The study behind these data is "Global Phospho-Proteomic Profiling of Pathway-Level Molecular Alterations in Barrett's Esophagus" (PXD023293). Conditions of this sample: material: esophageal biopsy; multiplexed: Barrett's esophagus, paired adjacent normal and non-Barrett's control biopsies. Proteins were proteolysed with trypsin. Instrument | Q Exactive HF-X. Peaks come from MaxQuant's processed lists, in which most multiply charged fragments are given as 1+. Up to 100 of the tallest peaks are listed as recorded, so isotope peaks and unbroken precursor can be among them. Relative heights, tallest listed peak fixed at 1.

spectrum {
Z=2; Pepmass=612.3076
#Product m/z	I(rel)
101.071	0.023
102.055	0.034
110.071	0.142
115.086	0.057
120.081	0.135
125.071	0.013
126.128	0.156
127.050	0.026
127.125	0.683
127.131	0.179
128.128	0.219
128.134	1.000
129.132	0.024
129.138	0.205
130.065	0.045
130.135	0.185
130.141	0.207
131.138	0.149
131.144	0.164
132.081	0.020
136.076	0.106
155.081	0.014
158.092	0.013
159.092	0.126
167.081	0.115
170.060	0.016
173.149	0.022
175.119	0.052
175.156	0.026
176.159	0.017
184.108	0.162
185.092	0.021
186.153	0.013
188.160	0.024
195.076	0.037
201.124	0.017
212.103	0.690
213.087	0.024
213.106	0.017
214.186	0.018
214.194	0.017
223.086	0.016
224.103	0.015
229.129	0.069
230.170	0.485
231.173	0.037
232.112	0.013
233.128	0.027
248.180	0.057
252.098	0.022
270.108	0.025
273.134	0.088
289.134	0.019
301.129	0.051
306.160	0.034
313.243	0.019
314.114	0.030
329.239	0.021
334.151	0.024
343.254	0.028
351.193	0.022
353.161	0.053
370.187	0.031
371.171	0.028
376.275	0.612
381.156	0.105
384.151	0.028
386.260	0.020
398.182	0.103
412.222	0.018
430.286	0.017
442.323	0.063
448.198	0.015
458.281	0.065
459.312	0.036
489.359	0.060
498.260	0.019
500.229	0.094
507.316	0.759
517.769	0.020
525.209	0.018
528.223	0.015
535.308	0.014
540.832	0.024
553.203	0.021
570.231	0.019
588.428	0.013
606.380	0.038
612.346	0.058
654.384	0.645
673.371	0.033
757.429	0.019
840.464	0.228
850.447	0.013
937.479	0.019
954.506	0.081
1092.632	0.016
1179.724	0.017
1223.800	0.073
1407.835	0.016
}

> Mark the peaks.
y1+ (376.275), y2+ (507.316), y3+ (654.384), y4+ (840.464), y5+ (954.506), b3+ (270.108), b4+ (384.151), b5+ (570.231), y4-NH3++ (412.222), y5-NH3+ (937.479), y6-NH3++ (517.769), b3-H2O+ (252.098), b5-NH3+ (553.203), internal PN-CO (184.108), internal DP-CO (185.092), internal PN (212.103), internal DP (213.087), internal NW-CO (273.134), internal NW (301.129), internal PNW (398.182), internal NWF (448.198), imm F (120.081), imm W (159.092), intact tag (230.170), tag reporter (126.128), tag reporter (127.125), tag reporter (127.131), tag reporter (128.128), tag reporter (128.134), tag reporter (129.132), tag reporter (129.138), tag reporter (130.135), tag reporter (130.141), tag reporter (131.138), tag reporter (131.144), internal PN iso1 (213.106), intact tag iso1 (231.173)

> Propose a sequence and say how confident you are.
GDPNWFMK(tmt)
P(correct): 98%

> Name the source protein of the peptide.
Transgelin (TAGLN, Q01995), residues 147 to 154.

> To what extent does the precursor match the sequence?
m/z calculated: 612.3077. Resulting error: -0.1 ppm.